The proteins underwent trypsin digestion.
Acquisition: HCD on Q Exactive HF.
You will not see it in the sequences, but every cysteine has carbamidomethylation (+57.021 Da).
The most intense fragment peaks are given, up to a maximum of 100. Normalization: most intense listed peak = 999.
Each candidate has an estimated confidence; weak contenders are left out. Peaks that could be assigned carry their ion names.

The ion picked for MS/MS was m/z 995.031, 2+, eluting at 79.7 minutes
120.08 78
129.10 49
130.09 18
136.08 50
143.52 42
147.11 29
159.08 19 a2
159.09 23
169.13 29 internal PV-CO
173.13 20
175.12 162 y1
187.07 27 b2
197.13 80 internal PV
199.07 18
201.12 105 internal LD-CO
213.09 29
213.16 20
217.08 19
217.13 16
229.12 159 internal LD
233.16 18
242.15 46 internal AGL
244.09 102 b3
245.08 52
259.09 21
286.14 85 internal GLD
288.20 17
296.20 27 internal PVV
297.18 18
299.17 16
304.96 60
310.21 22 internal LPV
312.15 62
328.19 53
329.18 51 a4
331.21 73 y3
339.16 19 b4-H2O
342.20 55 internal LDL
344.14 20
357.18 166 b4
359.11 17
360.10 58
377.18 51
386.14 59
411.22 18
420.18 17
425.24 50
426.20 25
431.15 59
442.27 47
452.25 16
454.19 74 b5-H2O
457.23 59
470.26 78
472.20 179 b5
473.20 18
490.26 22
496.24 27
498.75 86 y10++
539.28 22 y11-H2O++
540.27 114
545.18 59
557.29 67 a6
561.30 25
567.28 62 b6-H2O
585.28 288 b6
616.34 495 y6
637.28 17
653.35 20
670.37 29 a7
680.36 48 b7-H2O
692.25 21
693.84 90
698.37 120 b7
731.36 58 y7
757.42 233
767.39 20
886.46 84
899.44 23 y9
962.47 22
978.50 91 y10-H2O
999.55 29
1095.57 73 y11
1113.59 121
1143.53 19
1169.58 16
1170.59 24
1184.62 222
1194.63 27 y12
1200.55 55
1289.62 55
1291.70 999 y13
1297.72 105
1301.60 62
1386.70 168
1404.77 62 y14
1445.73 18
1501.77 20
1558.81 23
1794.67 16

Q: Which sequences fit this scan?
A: DAGLDLLPVVPPAN[+0.9840]GVEGVR, probability 0.99

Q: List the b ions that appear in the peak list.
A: b2, b3, b4, b5, b6 and b7.

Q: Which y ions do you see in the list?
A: y1, y3, y6, y7, y9, y10, y11, y12, y13 and y14.

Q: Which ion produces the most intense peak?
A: The peak at m/z 1291.70 is assigned to y13, which represents the last 13 residues (PVVPPANGVEGVR), charge 1+.

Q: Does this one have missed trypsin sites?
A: No site was missed.